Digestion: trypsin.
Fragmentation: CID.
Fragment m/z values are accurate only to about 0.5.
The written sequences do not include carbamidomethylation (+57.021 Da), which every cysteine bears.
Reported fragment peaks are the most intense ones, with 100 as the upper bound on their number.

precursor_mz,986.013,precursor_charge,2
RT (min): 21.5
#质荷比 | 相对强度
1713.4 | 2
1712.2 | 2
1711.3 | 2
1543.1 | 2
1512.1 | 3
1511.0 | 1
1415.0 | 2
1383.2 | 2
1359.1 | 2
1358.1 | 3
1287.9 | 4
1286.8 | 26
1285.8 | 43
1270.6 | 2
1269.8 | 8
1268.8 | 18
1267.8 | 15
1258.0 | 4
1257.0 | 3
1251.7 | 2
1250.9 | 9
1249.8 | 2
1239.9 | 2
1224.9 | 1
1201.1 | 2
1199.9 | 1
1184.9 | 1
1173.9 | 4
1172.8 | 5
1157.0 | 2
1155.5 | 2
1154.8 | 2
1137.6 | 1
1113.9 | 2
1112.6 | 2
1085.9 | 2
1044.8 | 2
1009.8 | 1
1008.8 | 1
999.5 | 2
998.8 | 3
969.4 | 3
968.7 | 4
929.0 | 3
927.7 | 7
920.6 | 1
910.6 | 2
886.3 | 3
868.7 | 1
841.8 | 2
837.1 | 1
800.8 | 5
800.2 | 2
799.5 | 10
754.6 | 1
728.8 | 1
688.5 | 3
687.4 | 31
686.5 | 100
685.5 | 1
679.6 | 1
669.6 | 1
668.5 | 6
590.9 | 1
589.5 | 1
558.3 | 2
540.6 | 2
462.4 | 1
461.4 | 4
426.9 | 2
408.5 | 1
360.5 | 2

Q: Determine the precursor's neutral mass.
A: By the relation M = (m/z − 1.00728) × 2, M is 1970.011 Da.

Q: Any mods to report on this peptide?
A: None.

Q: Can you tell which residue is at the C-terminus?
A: Lysine (K)

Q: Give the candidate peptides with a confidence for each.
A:
- TVVEQGTGSNAQIPGATVGGK [99%]

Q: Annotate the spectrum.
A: 360.5: y4, 461.4: y5, 462.4: y5 isotope, 668.5: y8-H2O, 669.6: y8-H2O isotope, 686.5: y8, 687.4: y8 isotope, 799.5: y9, 886.3: y19++, 910.6: y10-NH3, 927.7: y10, 998.8: y11, 1044.8: b11, 1172.8: b12, 1173.9: b12 isotope, 1257.0: y14, 1267.8: b13-H2O, 1268.8: b13-NH3, 1269.8: b13-NH3 isotope, 1285.8: b13, 1286.8: b13 isotope, 1415.0: y16, 1543.1: y17, 1711.3: b18, 1712.2: b18 isotope

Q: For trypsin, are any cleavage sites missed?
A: No missed sites.

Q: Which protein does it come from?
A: Penicillin binding protein (SLIV_28340, A0ABM5R9F4), residues 397 to 417.